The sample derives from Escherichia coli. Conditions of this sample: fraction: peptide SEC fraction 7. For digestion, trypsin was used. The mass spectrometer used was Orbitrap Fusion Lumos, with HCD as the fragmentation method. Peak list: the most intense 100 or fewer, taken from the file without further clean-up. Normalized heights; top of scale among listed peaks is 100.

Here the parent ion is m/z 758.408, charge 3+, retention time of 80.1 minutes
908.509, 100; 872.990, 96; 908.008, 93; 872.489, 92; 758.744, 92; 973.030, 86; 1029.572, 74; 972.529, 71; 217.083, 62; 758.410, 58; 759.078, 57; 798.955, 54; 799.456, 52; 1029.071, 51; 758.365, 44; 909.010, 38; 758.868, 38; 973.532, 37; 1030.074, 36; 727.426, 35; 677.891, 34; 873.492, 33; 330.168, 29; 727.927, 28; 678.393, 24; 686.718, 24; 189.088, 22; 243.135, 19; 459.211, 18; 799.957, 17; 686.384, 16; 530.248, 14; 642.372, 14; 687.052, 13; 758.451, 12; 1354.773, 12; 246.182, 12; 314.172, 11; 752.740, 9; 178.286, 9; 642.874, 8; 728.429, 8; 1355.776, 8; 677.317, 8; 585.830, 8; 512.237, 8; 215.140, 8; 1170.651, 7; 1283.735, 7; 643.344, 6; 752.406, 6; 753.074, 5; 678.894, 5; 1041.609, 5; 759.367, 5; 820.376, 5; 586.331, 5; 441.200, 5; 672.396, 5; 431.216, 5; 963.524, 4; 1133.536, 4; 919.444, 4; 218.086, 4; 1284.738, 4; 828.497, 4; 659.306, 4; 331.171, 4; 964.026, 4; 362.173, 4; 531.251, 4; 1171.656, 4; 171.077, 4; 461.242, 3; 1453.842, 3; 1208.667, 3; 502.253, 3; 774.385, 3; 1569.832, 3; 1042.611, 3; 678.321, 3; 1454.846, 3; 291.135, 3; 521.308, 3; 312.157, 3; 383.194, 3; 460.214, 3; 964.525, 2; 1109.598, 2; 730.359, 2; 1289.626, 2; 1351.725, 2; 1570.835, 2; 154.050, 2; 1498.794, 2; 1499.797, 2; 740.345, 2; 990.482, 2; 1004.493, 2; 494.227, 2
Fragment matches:
* 246.182 = y2 +VK
* 672.396 = y6
* 828.497 = y7 +R
* 1041.609 = y9 +NV
* 521.308 = y9++
* 1170.651 = y10 +E
* 585.830 = y10++
* 1283.735 = y11 +L
* 642.372 = y11++
* 1354.773 = y12 +A
* 677.891 = y12++
* 1453.842 = y13 +V
* 727.426 = y13++
* 798.955 = y14++ +E[Methyl]
* 872.489 = y15++ +F
* 908.008 = y16++ +A
* 972.529 = y17++ +E
* 1029.071 = y18++ +L
* 686.384 = y18+++
* 217.083 = b2 +SE
* 330.168 = b3 +L
* 459.211 = b4 +E
* 530.248 = b5 +A
* 677.317 = b6 +F
* 820.376 = b7 +E[Methyl]
* 919.444 = b8 +V
* 990.482 = b9 +A
* 963.524 = y17-H2O++
* 312.157 = b3-H2O
* 441.200 = b4-H2O
* 512.237 = b5-H2O
* 659.306 = b6-H2O
* 189.088 = a2
* 431.216 = a4
* 502.253 = a5
* 752.406 = parent-H2O+++
* 752.740 = parent-NH3+++
* 758.410 = parent+++
* 215.140 = int EL-CO
* 243.135 = int EL
* 291.135 = int FE[Methyl]
* 314.172 = int LEA
* 362.173 = int AFE[Methyl]
* 461.242 = int LEAF
* 218.086 = b2 isotope
* 331.171 = b3 isotope
* 460.214 = b4 isotope
* 531.251 = b5 isotope
* 586.331 = y10++ isotope
* 642.874 = y11++ isotope
* 678.321 = b6 isotope
* 678.393 = y12++ isotope
* 678.894 = y12++ 2nd isotope
* 686.718 = y18+++ isotope
* 687.052 = y18+++ 2nd isotope
* 727.927 = y13++ isotope
* 728.429 = y13++ 2nd isotope
* 753.074 = parent-NH3+++ isotope
* 758.744 = parent+++ isotope
* 759.078 = parent+++ 2nd isotope
* 799.456 = y14++ isotope
* 799.957 = y14++ 2nd isotope
* 872.990 = y15++ isotope
* 873.492 = y15++ 2nd isotope
* 908.509 = y16++ isotope
* 909.010 = y16++ 2nd isotope
* 964.026 = y17-H2O++ isotope
* 964.525 = y17-H2O++ 2nd isotope
* 973.030 = y17++ isotope
* 973.532 = y17++ 2nd isotope
* 1029.572 = y18++ isotope
* 1030.074 = y18++ 2nd isotope
* 1042.611 = y9 isotope
* 1171.656 = y10 isotope
* 1284.738 = y11 isotope
* 1355.776 = y12 isotope
* 1454.846 = y13 isotope
Best hit: SELEAFE[Methyl]VALENVRPTVEVK, fairly high
Modified residues: methylation on E7
Molecular formula: C101H165N25O34
Monoisotopic mass: 2272.1951 Da
Cleavages seen: 13 of 19
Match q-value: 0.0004
Measured neutral mass: 2272.202 Da
Stretches of unproven order: S1-E2, N12-V13, P15-E18, V19-K20